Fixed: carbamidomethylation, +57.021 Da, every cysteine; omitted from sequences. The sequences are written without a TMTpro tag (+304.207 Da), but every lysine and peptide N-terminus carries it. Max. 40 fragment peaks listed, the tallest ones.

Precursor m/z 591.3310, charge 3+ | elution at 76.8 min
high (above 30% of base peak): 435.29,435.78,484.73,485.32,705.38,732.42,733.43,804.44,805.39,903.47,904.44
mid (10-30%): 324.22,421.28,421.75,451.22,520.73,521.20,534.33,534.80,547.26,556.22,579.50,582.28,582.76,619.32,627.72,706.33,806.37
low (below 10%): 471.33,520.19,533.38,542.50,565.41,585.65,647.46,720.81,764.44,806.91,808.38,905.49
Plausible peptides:
1. SGLGLHVVDAWTGR (prob. 0.99)
Chemical formula: C73[13C]7H127N21[15N]2O22
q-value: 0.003
Protein's organism: Streptomyces formicae
Precursor neutral mass: 1770.971 Da
Peak assignments: b6^2 435.29, y7 804.44, b7^2 484.73, b5 732.42, y8 903.47, y6 705.38, b8^2 534.80, a2 421.28, y9^2 520.73, b4 619.32, precursor-18^3 585.65

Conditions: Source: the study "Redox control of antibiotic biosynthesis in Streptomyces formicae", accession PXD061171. The sample originates from Streptomyces formicae. Recorded for this sample: material: whole-cell biomass; medium: SFM agar; time: 5 days growth. Digestion was done with trypsin. Measured on Orbitrap Eclipse (CID). Fragment masses are of low resolution, good to about 0.5 m/z.